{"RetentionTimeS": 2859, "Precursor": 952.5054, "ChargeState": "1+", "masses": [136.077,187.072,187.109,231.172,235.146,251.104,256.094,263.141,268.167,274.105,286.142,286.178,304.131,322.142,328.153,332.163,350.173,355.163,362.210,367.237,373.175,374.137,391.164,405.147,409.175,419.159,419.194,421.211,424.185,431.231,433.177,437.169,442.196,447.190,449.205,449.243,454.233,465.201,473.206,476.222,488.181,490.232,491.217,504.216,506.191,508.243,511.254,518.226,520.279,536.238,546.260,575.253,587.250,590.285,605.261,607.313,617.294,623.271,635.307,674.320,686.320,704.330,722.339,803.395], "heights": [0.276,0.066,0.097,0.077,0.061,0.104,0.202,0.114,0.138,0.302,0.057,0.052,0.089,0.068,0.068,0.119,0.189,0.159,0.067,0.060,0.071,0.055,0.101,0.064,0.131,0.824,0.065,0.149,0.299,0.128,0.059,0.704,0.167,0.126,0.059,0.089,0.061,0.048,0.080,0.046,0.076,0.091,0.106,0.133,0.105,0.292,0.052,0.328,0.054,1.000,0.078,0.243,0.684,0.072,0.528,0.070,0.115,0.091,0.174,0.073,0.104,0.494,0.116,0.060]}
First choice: DASYVVSVI
Probability: 99%
Modified residues: none; Monoisotopic mass: 951.4913 Da; Mass error: +7.2 ppm; Matched intensity: 59%; Bond coverage: 6 of 8; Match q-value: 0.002; From protein: Ubiquitin-protein ligase E3C (UBE3C, Q15386); Observed mass: 951.498 Da; Order not shown by the fragments: D1-A2, V8-I9
Matched peaks:
imm Y 136.077
b2 187.072
VS internal 187.109
y2 231.172
YV-CO internal 235.146
SY internal 251.104
YV internal 263.141
VVS-H2O internal 268.167
b3 274.105
VVS internal 286.178
ASY-H2O internal 304.131
ASY internal 322.142
SYV-H2O internal 332.163
SYV internal 350.173
YVV internal 362.210
a4 409.175
b4-H2O 419.159
ASYV internal 421.211
b4 437.169
SYVV internal 449.243
a5 508.243
b5-H2O 518.226
b5 536.238
a6 607.313
b6-H2O 617.294
b6 635.307
b7-H2O 704.330
b7 722.339
b8-H2O 803.395

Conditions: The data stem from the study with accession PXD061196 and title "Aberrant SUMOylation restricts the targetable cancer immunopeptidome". Derived from Homo sapiens. Conditions of this sample: strain: Karpas-1106P; material: cells (cell line); health: primary mediastinal large B-cell lymphoma; extract: HLA class-I bound peptides (W6/32 immunopurification). The peptides were measured without protease digestion. Instrument = Q Exactive; fragmentation = HCD.